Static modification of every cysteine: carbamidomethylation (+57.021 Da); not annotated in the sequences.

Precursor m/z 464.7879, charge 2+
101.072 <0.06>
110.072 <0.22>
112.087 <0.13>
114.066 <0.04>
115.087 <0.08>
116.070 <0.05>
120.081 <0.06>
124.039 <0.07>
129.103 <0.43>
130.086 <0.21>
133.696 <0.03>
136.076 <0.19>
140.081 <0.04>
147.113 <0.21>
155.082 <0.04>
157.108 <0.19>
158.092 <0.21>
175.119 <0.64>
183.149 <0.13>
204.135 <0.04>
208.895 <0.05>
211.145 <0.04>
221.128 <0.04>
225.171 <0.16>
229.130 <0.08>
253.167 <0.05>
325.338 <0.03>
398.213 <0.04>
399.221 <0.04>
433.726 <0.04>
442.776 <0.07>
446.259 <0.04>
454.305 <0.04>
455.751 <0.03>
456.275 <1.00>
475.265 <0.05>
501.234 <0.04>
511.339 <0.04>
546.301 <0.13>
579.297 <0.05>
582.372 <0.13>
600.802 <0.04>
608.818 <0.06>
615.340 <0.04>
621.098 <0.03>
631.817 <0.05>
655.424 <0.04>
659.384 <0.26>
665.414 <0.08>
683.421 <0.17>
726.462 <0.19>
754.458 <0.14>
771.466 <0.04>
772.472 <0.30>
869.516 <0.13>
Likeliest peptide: RLLAGATAR
Reliability: very high
Formula: C39H73N15O11; Monoisotopic mass: 927.5614 Da; Precursor error: -0.2 ppm; Share of listed intensity explained: 56%; Backbone bonds with an ion: 8 of 8; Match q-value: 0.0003; Species: Homo sapiens; Residues the ladder does not order: none
Fragment matches:
112.087  R-NH3 immonium
157.108  y1-H2O
158.092  y1-NH3
175.119  y1
229.130  y2-NH3
253.167  b2-NH3
456.275  p-NH3^2
475.265  y5
511.339  b5
546.301  y6
582.372  b6
655.424  a7
659.384  y7
665.414  b7-H2O
683.421  b7
726.462  a8
754.458  b8
772.472  y8

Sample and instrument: The analysed material came from Homo sapiens. The sample: run type: fraction series; material: kidney cortex biopsy, pooled; fraction: gel slice 19. Enzymatic digestion was performed using trypsin. Source instrument: Q Exactive HF.